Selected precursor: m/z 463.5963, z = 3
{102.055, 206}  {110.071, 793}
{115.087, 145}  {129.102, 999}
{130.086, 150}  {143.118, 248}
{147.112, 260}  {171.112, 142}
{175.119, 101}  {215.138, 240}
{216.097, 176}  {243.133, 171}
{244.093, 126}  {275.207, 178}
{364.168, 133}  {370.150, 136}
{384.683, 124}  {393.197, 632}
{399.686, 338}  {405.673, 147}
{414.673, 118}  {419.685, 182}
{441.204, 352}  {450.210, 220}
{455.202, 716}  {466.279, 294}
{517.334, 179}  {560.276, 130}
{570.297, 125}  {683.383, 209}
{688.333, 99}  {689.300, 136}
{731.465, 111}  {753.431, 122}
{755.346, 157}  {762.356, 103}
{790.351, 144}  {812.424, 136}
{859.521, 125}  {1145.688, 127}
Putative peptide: NEASKQTLEIKK
Assignment confidence: secure
Other contenders: none
PTMs: none
Chemical formula: C59H105N17O21
Monoisotopic mass: 1387.7671 Da
Share of listed intensity explained: 29%
Backbone bonds with an ion: 6 of 11
Source protein: Granzyme K (GZMK, P49863)
Location: 90-101
Measured neutral mass: 1387.767 Da
Residues the ladder does not order: N1-E2, A3-K5, T7-L8, E9-I10
Matched peaks: 102.055 imm. E | 129.102 y1-H2O | 130.086 y1-NH3 | 147.112 y1 | 216.097 a2 | 244.093 b2 | 275.207 y2 | 517.334 y4 | 731.465 y6 | 859.521 y7 | 1145.688 y10

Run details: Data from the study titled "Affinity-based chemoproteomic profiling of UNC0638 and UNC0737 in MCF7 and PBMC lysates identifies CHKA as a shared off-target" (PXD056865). The sample material stems from Homo sapiens. The sample: strain: peripheral blood mononuclear cells; material: whole cell lysate; extract: affinity pull-down on immobilised UNC0965 (biotinylated UNC0638). enzyme=trypsin. These spectra were measured on Q Exactive. Charge deconvolution was applied to those fragments whose charge was readable.